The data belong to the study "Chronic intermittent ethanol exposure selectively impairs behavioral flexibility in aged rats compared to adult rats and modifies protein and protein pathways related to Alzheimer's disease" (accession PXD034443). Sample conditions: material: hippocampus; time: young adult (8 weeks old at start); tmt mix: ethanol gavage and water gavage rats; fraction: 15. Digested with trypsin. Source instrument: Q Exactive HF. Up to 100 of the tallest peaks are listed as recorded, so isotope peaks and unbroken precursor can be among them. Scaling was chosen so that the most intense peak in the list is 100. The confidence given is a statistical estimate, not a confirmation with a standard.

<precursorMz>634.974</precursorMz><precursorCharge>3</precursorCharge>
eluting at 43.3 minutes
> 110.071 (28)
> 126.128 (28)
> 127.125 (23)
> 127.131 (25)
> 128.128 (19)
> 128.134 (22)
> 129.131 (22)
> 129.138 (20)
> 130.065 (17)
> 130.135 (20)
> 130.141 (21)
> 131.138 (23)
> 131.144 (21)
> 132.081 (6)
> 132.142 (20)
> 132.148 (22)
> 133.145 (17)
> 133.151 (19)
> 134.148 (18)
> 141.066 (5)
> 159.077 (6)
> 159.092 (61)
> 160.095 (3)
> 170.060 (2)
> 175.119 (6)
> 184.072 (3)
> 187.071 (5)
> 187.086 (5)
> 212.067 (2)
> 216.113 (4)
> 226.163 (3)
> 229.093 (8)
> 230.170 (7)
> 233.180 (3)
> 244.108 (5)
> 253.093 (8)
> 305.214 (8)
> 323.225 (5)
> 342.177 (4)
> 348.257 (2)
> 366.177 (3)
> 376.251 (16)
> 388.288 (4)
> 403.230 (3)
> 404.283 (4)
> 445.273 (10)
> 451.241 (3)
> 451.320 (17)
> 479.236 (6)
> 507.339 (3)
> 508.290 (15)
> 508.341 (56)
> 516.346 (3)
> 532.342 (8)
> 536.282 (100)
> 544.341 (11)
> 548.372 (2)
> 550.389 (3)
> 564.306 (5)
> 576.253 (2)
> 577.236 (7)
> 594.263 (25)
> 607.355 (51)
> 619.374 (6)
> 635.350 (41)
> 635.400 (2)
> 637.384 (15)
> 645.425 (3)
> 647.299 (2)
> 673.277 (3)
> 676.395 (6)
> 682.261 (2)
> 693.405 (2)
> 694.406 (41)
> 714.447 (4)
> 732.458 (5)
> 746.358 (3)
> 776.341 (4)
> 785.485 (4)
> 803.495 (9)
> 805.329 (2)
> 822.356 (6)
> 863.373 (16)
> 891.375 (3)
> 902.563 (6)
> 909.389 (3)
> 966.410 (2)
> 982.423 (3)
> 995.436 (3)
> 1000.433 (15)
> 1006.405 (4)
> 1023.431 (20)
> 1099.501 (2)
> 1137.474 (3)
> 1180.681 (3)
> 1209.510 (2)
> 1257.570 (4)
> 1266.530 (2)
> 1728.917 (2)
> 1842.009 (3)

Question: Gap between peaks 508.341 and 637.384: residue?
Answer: The gap amounts to 129.043; the matching residue is glutamate (E) at residue mass 129.043.

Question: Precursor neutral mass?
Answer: Take the m/z, subtract 1.00728, multiply what remains by 3, and you get 1901.900 Da.

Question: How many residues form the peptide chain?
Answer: Its length is 15 residues.

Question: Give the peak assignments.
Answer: 451.320 y1 | 226.163 y1^2 | 508.341 y2 | 637.384 y3 | 694.406 y4 | 229.093 b2 | 342.177 b3 | 479.236 b4 | 594.263 b5 | 822.356 b7 | 909.389 b8 | 966.410 b9 | 1023.431 b10 | 1209.510 b11 | 1266.530 b12 | 619.374 y3-18 | 676.395 y4-18 | 212.067 b2-17 | 576.253 b5-18 | 577.236 b5-17 | 805.329 b7-17 | 891.375 b8-18 | 1006.405 b10-17 | 451.241 a4 | 995.436 a10 | 159.077 int GE-28 | 187.071 int GE | 216.113 int GW-28 | 244.108 int GW | 253.093 int HD | 366.177 int LHD | 110.071 immonium H | 159.092 immonium W | 305.214 cleaved tag | 126.128 reporter ion | 127.125 reporter ion | 127.131 reporter ion | 128.128 reporter ion | 128.134 reporter ion | 129.131 reporter ion | 129.138 reporter ion | 130.135 reporter ion | 130.141 reporter ion | 131.138 reporter ion | 131.144 reporter ion | 132.142 reporter ion | 132.148 reporter ion | 133.145 reporter ion | 133.151 reporter ion | 134.148 reporter ion | 160.095 immonium W+i

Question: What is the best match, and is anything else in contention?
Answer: NNLHDPMSGGWGEGK[TMTpro] (0.99)

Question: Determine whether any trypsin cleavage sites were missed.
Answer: There are none.

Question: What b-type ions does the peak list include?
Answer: b2, b3, b4, b5, b7, b8, b9, b10, b11 and b12.

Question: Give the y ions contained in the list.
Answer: y1, y2, y3 and y4.

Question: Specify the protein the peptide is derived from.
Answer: Amyloid beta precursor protein binding family B member 1 (Apbb1, P46933), residues 407 to 421.